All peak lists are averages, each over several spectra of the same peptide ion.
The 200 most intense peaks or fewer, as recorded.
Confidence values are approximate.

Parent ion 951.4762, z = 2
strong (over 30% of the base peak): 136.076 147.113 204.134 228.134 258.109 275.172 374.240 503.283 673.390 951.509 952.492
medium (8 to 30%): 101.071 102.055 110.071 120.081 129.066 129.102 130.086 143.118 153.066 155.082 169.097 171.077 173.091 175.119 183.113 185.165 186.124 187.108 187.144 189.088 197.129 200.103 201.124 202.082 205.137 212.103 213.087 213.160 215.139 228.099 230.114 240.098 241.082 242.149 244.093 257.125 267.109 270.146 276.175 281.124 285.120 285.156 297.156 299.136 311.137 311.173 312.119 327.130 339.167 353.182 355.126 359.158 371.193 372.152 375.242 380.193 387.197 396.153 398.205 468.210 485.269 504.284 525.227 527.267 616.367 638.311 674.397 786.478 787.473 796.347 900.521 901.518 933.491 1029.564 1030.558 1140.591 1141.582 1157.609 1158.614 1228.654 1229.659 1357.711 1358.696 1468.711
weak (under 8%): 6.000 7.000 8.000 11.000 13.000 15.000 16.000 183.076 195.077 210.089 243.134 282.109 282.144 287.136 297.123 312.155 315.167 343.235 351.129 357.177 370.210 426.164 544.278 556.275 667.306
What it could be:
#1 IGGSTQEAQEN(deam)IGLEVAGK: 95%
PTMs: deamidation on N11; Chemical formula: C79H132N22O32; Protein: D-3-phosphoglycerate dehydrogenase (serA, P0A9T0); Position in protein: 293-311; Order not shown by the fragments: I1-G3, T5-Q6, Q9-N11
Labelled peaks: 101.071 = Imm-Q | 102.055 = Imm-E | 129.102 = y1-H2O+ | 130.086 = y1-NH3+ | 143.118 = a2+ | 147.113 = y1+ | 186.124 = y2-H2O+ | 187.108 = y2-NH3+ | 202.082 = int(GGS) | 204.134 = y2+ | 205.137 = y2+ iso1 | 228.134 = b3+ | 275.172 = y3+ | 276.175 = y3+ iso1 | 297.156 = b4-H2O+ | 315.167 = b4+ | 357.177 = int(EVAG) | 359.158 = int(TQE) | 374.240 = y4+ | 375.242 = y4+ iso1 | 398.205 = b5-H2O+ | 485.269 = y5-H2O+ | 503.283 = y5+ | 504.284 = y5+ iso1 | 544.278 = b6+ | 616.367 = y6+ | 673.390 = y7+ | 674.397 = y7+ iso1 | 786.478 = y8+ | 787.473 = y8+ iso1 | 1140.591 = y11-H2O+ | 1141.582 = y11-NH3+ | 1158.614 = y11+ | 1229.659 = y12+ | 1358.696 = y13+ | 1468.711 = y14-H2O+

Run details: The material is from Escherichia coli. Fragmentation technique: HCD.